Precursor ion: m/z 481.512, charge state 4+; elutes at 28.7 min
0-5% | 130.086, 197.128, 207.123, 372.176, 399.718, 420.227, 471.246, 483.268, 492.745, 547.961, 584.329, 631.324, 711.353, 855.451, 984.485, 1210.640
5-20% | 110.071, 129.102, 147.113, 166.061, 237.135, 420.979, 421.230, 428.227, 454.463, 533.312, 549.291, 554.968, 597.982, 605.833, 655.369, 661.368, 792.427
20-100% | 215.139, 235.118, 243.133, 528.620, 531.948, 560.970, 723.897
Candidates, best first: {"LEPHHVILEGHQLC[Carbamidomethyl]LK": "99%"}
Modified residues: carbamidomethylation on C14
Assigned peaks:
imm H	110.071
y1-H2O	129.102
y1-NH3	130.086
y1	147.113
internal PH-CO	207.123
a2	215.139
internal PH	235.118
internal HV	237.135
b2	243.133
internal PHH	372.176
y6++	399.718
y3	420.227
y14++++	420.979
y14++++ isotope	421.230
y7++	428.227
internal PHHV	471.246
y8++	492.745
y13+++	528.620
y4	533.312
y9++	549.291
y14+++	560.970
internal PHHVI	584.329
y10++	605.833
y11++	655.369
y5	661.368
y12++	723.897
y13++	792.427
y7	855.451
y8	984.485

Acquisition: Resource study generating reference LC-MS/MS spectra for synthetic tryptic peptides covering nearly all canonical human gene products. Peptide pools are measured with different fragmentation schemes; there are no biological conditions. Conditions of this sample: run type: standard. The fragmentation method was HCD. The sample consists of synthetic peptides.